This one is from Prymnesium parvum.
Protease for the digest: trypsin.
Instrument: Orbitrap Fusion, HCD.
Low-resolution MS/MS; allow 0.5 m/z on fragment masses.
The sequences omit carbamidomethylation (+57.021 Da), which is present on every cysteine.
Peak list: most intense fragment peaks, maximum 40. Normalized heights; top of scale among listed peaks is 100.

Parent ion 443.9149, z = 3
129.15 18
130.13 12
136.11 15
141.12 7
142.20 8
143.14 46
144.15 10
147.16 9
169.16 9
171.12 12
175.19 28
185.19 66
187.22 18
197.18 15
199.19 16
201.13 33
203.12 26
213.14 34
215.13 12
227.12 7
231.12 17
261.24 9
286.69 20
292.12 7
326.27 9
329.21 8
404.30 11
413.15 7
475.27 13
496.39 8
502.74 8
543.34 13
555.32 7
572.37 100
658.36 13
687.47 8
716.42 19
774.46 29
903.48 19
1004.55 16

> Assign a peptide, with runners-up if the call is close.
VLLTESDPATKR
How sure: confident, 99%
Close rivals: none in contention

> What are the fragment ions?
y1 (175.19), y3 (404.30), y4 (475.27), y5 (572.37), y5^2 (286.69), y6 (687.47), y7 (774.46), y8 (903.48), y9 (1004.55), y9^2 (502.74), b2 (213.14), b3 (326.27), y5-NH3 (555.32), a2 (185.19)

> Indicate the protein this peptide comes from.
Coatomer subunit beta (AB1Y20_001999, A0AB34JA88), residues 178 to 189.